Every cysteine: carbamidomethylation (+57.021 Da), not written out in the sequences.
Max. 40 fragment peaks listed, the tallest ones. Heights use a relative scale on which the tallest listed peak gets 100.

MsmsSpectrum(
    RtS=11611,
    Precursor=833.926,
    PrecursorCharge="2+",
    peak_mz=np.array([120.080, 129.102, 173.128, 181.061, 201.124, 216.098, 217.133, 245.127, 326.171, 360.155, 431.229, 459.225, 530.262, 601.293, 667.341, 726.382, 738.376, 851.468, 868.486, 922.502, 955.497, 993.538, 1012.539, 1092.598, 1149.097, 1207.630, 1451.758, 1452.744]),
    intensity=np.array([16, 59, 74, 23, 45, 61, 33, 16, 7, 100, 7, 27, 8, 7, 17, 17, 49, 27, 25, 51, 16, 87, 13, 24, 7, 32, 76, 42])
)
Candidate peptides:
#1 SQPFDVAALAATYANK (confidence 99%)
Elemental formula: C75H115N19O24 | Theoretical neutral mass: 1665.8362 Da | Share of listed intensity explained: 72% | Protein's organism: Pseudomonas putida | Measured neutral mass: 1665.837 Da
Identified fragments: [(360.155, "internal PFD"), (993.538, "y10"), (1451.758, "y14"), (216.098, "b2"), (129.102, "y1-18"), (922.502, "y9"), (738.376, "y7"), (217.133, "internal PF-28"), (1207.630, "y12"), (851.468, "y8"), (459.225, "internal PFDV"), (1092.598, "y11"), (726.382, "y14^2"), (667.341, "y6"), (245.127, "internal PF"), (120.080, "imm(F)"), (530.262, "internal PFDVA")]

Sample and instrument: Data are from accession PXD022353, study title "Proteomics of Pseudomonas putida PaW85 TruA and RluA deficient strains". The specimen is from Pseudomonas putida KT2440. Sample details: strain: PaW85 (KT2440 isogenic); material: whole cells; genotype: truA deletion; medium: M9 glucose + casamino acids; time: mid-log phase. Proteolytic enzyme: trypsin. Acquired on LTQ Orbitrap XL.